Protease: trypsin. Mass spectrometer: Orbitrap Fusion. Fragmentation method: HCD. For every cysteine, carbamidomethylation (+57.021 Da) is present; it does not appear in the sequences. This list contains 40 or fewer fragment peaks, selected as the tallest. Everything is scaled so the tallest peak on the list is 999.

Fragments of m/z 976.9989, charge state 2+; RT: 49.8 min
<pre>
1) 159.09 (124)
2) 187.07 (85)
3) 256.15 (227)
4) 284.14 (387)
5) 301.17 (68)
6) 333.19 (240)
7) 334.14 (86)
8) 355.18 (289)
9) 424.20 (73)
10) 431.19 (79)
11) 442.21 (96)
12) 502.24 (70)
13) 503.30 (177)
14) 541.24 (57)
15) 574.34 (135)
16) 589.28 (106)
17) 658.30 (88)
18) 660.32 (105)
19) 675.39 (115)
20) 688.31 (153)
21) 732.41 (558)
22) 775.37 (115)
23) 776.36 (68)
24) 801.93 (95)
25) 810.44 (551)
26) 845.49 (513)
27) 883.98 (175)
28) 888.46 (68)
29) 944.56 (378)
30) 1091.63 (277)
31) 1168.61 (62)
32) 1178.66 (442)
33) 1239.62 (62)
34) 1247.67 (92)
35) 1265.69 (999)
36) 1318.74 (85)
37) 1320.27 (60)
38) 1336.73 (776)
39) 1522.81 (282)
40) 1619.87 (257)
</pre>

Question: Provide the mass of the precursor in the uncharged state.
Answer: In daltons, 1951.983, from (m/z − 1.00728) × 2.

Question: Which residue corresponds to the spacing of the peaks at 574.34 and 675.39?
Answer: Between the peaks lies a gap of 101.05, matching threonine (T), for which the residue mass is 101.05.

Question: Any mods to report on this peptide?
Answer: Negative.

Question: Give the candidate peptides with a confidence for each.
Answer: GEFPWASSFVLGTAGLWK (prob. 0.99)

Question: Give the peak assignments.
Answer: [(1265.69, "y12"), (1336.73, "y13"), (732.41, "y7"), (810.44, "y15^2"), (845.49, "y8"), (1178.66, "y11"), (284.14, "int. PW"), (944.56, "y9"), (355.18, "int. PWA"), (1522.81, "y14"), (1091.63, "y10"), (1619.87, "y15"), (333.19, "y2"), (256.15, "int. PW-CO"), (503.30, "y4"), (883.98, "y16^2"), (688.31, "b6"), (574.34, "y5"), (159.09, "imm W"), (675.39, "y6"), (660.32, "a6"), (442.21, "int. PWAS"), (801.93, "y15-NH3^2"), (1247.67, "y12-H2O"), (334.14, "b3"), (187.07, "b2"), (431.19, "b4"), (502.24, "int. FPWA")]

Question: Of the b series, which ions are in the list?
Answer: b2, b3, b4 and b6.

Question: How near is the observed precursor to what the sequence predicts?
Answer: Against the calculated m/z of 976.9989, the error is 0.0 ppm.

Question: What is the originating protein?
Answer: Putative NADP-dependent oxidoreductase YfmJ (yfmJ, A0A0D8FYT8), residues 92 to 109.

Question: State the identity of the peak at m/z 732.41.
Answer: The m/z 732.41 peak is y7, meaning the last 7 residues (GTAGLWK), charge 1+.